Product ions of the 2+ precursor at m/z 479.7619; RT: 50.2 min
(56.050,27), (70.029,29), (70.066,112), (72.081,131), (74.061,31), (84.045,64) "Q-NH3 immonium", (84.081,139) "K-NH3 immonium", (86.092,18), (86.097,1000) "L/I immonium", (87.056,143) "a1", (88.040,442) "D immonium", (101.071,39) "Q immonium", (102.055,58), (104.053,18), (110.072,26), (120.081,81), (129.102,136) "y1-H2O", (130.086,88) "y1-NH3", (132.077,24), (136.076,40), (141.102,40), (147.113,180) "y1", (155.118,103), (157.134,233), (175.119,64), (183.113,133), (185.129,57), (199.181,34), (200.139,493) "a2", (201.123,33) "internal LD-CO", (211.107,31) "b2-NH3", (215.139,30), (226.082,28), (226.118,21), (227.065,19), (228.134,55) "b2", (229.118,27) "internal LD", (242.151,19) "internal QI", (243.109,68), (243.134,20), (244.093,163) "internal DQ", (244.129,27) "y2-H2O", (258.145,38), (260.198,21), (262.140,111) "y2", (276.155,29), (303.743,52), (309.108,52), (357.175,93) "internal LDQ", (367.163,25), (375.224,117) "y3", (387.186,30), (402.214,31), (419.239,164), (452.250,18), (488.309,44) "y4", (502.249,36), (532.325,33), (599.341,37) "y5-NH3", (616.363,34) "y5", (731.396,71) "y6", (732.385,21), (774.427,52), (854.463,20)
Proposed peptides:
1. NLDQILDK | 99%
PTMs: none
Formula: C41H71N11O15
Calculated monoisotopic mass: 957.5131 Da
Error: -4.0 ppm
Share of listed intensity explained: 63%
Bonds covered: 6 of 7
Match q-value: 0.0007
Protein match: GTP-binding protein YqeH (FTRO_0060290, A0A3F3HGW9)
Organism: Fructobacillus tropaeoli
Order not shown by the fragments: N1-L2

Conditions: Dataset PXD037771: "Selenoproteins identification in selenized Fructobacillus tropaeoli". The sample originates from Fructobacillus tropaeoli. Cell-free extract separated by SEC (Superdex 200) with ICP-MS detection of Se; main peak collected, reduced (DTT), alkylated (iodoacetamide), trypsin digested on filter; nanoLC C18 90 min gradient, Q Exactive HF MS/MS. Sample conditions: strain: CRL 2034; material: cell-free extract; medium: MRSf; time: 24 h growth; extract: size-exclusion chromatography selenium peak fraction, trypsin digest. enzyme=trypsin. MS2 spectra: HCD, acquired on Q Exactive HF.